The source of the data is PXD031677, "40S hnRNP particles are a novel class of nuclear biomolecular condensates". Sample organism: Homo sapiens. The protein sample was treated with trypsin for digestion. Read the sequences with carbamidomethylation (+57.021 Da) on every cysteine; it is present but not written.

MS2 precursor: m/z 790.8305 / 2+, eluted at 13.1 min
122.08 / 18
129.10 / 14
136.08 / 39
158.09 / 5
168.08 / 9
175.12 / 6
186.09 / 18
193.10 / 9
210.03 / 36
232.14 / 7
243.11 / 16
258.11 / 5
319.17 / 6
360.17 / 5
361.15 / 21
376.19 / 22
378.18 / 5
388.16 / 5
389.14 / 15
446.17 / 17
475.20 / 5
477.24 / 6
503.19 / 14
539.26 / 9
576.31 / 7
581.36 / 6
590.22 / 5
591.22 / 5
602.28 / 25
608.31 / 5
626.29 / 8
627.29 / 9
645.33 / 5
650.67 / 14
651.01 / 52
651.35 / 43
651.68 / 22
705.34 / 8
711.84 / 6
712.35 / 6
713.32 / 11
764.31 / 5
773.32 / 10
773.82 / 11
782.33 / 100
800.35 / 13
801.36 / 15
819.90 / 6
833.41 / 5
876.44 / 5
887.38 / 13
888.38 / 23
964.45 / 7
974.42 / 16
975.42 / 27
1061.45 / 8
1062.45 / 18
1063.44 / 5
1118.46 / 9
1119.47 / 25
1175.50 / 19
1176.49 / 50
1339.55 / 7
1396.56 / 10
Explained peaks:
y1 175.12
y2 232.14
y3 319.17
y4 376.19
y5 539.26
y6 626.29
y7 713.32
y8 800.35
y9 887.38
y10 974.42
y11 1061.45
y12 1118.46
y13 1175.50
b2 186.09
b3 243.11
b2-H2O 168.08
b4-H2O 388.16
b4-NH3 389.14
b5-NH3 446.17
b6-NH3 503.19
b7-NH3 590.22
a2 158.09
prec-NH3^2 782.33
immonium Y 136.08
Top hit: QGGYGGSSSSSSYGSGR
Confidence in the match: 0.99
Mods: none | Calculated monoisotopic mass: 1579.6499 Da | Precursor mass error: -2.2 ppm | Bonds covered: 15 of 16 | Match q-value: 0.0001